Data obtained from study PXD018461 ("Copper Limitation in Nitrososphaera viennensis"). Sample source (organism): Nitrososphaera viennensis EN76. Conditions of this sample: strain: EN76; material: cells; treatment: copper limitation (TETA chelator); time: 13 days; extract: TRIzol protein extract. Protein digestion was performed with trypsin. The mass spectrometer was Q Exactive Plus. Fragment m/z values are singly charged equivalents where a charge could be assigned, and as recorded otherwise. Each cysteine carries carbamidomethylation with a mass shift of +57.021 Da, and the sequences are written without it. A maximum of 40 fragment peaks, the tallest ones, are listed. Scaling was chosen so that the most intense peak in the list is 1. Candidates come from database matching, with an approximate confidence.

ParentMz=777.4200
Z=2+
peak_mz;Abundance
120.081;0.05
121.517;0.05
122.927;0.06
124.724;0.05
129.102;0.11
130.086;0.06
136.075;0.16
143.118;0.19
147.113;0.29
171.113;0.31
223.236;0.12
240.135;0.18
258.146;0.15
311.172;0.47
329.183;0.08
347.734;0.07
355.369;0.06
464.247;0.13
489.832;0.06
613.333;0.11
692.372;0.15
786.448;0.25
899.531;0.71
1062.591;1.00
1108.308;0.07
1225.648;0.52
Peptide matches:
* GLSAYYLTERGPVK | almost certain
Elemental formula: C71H112N18O21
Theoretical neutral mass: 1552.8249 Da
Share of listed intensity explained: 87%
From protein: Peptide/opine/nickel ABC uptake transporter, putative ATP-binding protein (oppD, A0A060HCS9)
Protein's organism: Nitrososphaera viennensis
Precursor neutral mass: 1552.825 Da
Annotation:
129.102 → y1-H2O+
130.086 → y1-NH3+
136.075 → immonium Y
143.118 → a2+
147.113 → y1+
171.113 → b2+
240.135 → b3-H2O+
258.146 → b3+
311.172 → b4-H2O+
329.183 → b4+
613.333 → y10++
692.372 → y12++
786.448 → y7+
899.531 → y8+
1062.591 → y9+
1225.648 → y10+